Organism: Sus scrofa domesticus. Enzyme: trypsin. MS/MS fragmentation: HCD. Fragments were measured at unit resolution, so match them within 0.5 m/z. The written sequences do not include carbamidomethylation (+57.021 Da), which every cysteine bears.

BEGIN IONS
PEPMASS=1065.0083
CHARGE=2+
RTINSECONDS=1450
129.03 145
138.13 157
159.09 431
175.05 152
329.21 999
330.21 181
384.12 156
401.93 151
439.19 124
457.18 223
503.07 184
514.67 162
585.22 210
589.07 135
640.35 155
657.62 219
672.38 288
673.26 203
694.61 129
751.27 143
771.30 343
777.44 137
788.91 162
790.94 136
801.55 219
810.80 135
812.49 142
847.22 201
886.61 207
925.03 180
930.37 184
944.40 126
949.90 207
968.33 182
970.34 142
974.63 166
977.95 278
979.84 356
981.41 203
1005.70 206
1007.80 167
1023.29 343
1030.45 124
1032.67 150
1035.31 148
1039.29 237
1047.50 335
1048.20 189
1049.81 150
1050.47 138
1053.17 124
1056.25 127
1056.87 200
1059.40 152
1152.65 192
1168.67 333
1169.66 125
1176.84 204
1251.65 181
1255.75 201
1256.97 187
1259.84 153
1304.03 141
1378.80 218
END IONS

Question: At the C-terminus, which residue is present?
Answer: That is arginine (R).

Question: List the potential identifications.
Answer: ATWGDGGDNSPSNVVSKQPGR
ID confidence: 0.99

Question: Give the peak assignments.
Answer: y3 = 329.21, immonium W = 159.09, y7 or y15 2+ = 771.30, y11 = 1168.67, y6 = 672.38, y4 = 457.18, y5 = 585.22, y12 = 1255.75, y1 = 175.05, precursor-H2O 2+ = 1056.25, b10-NH3 = 944.40, y11 iso1 = 1169.66, y4-H2O = 439.19

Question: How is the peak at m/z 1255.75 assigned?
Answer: The peak at m/z 1255.75 belongs to y12, i.e. the last 12 residues (SPSNVVSKQPGR), charge 1+.

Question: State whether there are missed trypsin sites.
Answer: 1 (after K17).